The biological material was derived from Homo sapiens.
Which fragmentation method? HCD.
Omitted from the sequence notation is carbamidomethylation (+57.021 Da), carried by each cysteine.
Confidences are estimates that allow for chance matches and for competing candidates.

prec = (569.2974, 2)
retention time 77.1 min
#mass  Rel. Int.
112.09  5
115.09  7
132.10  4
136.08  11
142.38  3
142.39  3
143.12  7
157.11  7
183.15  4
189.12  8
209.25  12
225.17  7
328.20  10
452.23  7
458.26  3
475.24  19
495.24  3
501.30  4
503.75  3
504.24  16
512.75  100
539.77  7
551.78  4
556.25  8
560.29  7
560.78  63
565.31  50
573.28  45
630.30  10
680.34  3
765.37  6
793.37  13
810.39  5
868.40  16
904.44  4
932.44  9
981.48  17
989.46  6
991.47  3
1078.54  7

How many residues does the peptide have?
A total of 10 residues.

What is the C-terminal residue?
L/I (leucine or isoleucine).

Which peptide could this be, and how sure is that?
RLGMDGYRGI
Assignment confidence: confident

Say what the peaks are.
560.78 precursor-NH3²⁺
565.31 y_5
573.28 b_5
475.24 b_8²⁺
981.48 y_9
868.40 y_8
793.37 b_7
136.08 Y immonium
630.30 b_6
328.20 y_3-NH3
932.44 b_8-NH3
556.25 b_5-NH3
189.12 y_2
560.29 precursor-H2O²⁺
765.37 a_7
989.46 b_9-NH3
112.09 R-NH3 immonium
132.10 y_1
458.26 b_4
495.24 b_9-NH3²⁺
680.34 y_6
503.75 b_9²⁺

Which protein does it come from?
Lysozyme C (LYZ, P61626), residues 32 to 41.

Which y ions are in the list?
y1, y2, y5, y6, y8 and y9.

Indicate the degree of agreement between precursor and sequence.
theoretical_mz=569.2953; error=+3.7 ppm.

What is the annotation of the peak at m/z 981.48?
The identity of the m/z 981.48 peak is y_9: the last 9 residues (LGMDGYRGI), charge 1+.